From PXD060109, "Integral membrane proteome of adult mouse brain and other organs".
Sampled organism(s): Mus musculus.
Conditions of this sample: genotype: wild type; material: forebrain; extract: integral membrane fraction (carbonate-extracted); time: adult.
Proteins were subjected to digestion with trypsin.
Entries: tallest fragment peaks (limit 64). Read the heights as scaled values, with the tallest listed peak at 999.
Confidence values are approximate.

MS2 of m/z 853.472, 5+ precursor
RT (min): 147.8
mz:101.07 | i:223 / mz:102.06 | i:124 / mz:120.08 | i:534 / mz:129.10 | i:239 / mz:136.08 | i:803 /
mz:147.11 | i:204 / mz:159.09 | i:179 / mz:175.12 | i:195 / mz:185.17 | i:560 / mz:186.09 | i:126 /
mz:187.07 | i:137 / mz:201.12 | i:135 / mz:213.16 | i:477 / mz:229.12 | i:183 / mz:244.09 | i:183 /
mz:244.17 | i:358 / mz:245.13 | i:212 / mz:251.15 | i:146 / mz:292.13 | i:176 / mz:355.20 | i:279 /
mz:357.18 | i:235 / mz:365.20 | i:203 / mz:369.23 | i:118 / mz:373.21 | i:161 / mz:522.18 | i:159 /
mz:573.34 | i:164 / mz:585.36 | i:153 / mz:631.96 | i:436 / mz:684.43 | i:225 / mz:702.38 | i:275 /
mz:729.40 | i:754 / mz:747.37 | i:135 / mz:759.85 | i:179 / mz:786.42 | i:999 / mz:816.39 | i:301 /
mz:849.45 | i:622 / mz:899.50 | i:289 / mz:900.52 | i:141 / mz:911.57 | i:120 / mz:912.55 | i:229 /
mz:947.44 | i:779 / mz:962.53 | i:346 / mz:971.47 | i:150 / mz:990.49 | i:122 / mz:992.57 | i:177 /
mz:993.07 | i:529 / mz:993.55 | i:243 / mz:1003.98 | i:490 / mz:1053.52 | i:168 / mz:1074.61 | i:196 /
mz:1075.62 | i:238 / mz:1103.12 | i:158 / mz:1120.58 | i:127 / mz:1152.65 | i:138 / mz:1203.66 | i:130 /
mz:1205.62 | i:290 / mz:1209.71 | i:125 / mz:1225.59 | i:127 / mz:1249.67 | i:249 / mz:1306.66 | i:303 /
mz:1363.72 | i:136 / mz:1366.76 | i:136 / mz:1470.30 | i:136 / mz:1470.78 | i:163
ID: VLLDNLDKLQALANALLEKEVINYEDIEALIGPPPHGPK - low
Neutral mass: 4262.324 Da
Explained peaks: {"immonium Q": 101.07, "immonium E": 102.06, "y1-H2O+": 129.10, "immonium Y": 136.08, "y1+": 147.11, "a2+": 185.17, "b2+": 213.16, "y2+": 244.17, "y7++": 365.20, "int NYED": 522.18, "y7+": 729.40, "y8+": 786.42, "y9+": 899.50, "b20++": 1103.12, "b10+": 1152.65}
Likely also present: LHDSISEEGHHYLIFDLVTGGELFEDIVAR (4+), giving y1+ 175.12, b2+ 251.15, y6+ 702.38, y7+ 849.45, y8+ 962.53, y11+ 1205.62, y12+ 1306.66